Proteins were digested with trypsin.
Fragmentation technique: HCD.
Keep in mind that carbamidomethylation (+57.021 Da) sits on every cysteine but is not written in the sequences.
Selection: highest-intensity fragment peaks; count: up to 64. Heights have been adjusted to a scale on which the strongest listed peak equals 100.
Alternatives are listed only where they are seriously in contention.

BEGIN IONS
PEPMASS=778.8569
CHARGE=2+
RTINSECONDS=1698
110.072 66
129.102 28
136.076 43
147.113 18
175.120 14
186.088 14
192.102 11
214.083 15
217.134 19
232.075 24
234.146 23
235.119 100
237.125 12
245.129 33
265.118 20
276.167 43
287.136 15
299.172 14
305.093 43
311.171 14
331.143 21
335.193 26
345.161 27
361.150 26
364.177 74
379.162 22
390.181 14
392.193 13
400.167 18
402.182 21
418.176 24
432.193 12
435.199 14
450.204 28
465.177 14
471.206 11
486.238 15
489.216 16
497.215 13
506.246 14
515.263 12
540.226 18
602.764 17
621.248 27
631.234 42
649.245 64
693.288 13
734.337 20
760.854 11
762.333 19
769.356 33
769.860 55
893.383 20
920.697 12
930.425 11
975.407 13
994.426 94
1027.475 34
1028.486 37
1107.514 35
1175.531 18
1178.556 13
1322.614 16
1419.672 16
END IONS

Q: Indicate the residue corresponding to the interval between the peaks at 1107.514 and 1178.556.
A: The difference is 71.042, which corresponds to alanine (A), residue mass 71.037.

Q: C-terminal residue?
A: It is arginine (R).

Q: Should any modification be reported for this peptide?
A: No, none.

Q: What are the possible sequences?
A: YTNAITCVNEDTR
Conf.: 99%

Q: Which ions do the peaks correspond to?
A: 136.076 imm. Y, 175.120 y1, 237.125 a2, 265.118 b2, 276.167 y2, 287.136 internal-TNA, 299.172 internal-NAI, 361.150 b3-H2O, 379.162 b3, 432.193 b4-H2O, 450.204 b4, 769.860 prec-H2O 2+, 893.383 y7, 994.426 y8, 1107.514 y9, 1178.556 y10

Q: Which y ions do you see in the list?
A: y1, y2, y7, y8, y9 and y10.

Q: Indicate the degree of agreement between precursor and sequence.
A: The calculated m/z equals 778.8541; accordingly, the error equals +3.6 ppm.